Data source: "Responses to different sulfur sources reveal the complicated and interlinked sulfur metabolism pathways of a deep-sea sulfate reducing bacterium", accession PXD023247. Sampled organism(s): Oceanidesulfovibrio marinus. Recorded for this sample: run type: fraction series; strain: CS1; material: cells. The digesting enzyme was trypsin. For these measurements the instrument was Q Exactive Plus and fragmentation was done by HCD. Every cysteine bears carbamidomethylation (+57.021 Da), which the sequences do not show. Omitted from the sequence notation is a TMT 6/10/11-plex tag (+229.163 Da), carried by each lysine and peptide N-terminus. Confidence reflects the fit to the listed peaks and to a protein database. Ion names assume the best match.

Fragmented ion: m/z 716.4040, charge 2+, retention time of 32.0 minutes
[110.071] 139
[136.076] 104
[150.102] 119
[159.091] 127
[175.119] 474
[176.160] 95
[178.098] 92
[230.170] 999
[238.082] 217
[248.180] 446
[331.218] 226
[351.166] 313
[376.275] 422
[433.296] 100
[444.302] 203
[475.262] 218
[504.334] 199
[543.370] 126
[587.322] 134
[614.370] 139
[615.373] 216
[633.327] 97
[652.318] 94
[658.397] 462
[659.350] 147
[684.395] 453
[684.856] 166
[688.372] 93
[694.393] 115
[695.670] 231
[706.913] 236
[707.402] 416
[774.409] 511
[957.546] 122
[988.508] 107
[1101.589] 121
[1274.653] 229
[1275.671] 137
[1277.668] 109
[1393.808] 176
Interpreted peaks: 175.119 (y1) | 230.170 (cleaved tag) | 331.218 (b1) | 444.302 (b2) | 475.262 (y4) | 543.370 (b3) | 658.397 (b4) | 707.402 (prec-H2O^2) | 774.409 (y7) | 957.546 (b7) | 988.508 (y9) | 1101.589 (y10)
Peptide call: TLVDGLEAQTR
Assignment confidence: 0.99
Modifications: only the fixed ones
Share of listed intensity explained: 44%
Bond coverage: 6 of 10
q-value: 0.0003
Source protein: RidA family protein (DQK91_04795, A0A6P1ZKY4)
Location: 40-50
Observed mass: 1430.793 Da
Order taken from the database: G5-E7, A8-T10